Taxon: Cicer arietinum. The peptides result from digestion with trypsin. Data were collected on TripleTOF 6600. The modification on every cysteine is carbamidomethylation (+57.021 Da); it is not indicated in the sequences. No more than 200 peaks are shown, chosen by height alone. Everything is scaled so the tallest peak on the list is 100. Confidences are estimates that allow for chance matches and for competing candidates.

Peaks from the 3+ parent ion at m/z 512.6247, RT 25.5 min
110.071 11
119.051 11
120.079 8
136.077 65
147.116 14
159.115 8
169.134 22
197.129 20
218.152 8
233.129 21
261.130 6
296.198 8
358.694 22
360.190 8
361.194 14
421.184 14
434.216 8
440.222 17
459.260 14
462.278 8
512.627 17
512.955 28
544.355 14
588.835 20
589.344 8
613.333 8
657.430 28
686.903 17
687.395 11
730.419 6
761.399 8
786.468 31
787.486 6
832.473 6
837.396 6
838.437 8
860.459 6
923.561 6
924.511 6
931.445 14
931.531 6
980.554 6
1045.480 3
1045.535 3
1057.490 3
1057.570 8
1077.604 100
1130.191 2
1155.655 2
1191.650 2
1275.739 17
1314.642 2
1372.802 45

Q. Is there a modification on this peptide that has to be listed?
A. No.

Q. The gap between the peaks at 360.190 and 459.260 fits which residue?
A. Delta = 99.070; match: valine (V) (residue mass 99.068).

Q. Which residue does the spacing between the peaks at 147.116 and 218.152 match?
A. Observed 71.036, residue mass 71.037, matched to alanine (A).

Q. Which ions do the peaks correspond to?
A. y11 at 1077.60, imm(Y) at 136.08, y14 at 1372.80, y8 at 786.47, y7 at 657.43, int. PV-CO at 169.13, a2 at 233.13, int. PV at 197.13, y12++ at 588.84, b8++ at 440.22, prec+++ at 512.63, y14++ at 686.90, y13 at 1275.74, y1 at 147.12, int. PGHE at 421.18, b4 at 459.26, y6 at 544.36, imm(H) at 110.07, y3++ at 159.12, y2 at 218.15, int. PVV at 296.20, b3 at 360.19, y9++ at 462.28, b6 at 613.33, y10 at 980.55, b10-H2O at 1045.54

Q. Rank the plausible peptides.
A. YPVVPGHEIAGVVAK (confident, 99%)

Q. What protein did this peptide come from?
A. Probable cinnamyl alcohol dehydrogenase 1 (LOC101499511, A0A1S2XC18), residues 63 to 77.